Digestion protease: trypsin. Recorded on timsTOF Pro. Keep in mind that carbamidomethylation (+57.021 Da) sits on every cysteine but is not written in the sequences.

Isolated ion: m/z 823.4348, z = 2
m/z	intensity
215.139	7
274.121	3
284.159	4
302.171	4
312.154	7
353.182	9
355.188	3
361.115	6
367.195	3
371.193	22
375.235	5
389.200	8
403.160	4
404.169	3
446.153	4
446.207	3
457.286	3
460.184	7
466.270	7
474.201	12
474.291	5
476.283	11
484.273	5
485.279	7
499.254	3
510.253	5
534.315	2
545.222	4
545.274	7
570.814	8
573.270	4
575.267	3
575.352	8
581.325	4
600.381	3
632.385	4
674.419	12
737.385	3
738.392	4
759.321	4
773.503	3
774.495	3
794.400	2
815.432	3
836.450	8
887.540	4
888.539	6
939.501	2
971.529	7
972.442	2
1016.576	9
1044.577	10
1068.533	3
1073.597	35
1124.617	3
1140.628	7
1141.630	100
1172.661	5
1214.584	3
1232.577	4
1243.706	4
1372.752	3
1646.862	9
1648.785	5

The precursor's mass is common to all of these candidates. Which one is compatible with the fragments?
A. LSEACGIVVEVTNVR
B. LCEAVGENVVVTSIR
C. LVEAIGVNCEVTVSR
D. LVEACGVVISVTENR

B - LCEAVGENVVVTSIR. Looking at matched b and y ions, we get 0 for A, 17 for B, 0 for C and 3 for D.

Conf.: very high, 99%
Assignments: 1073.597 = y10; 674.419 = y6; 474.201 = b4; 476.283 = y4; 1016.576 = y9; 575.352 = y5; 545.274 = a5; 460.184 = int(CEAV); 361.115 = int(CEA); 375.235 = y3; 1172.661 = y11; 403.160 = b3; 759.321 = b7; 887.540 = y8; 573.270 = b5; 1243.706 = y12; 302.171 = int(TSI); 284.159 = int(TSI-H2O); 446.207 = a4; 274.121 = b2; 1372.752 = y13; 773.503 = y7; 972.442 = b9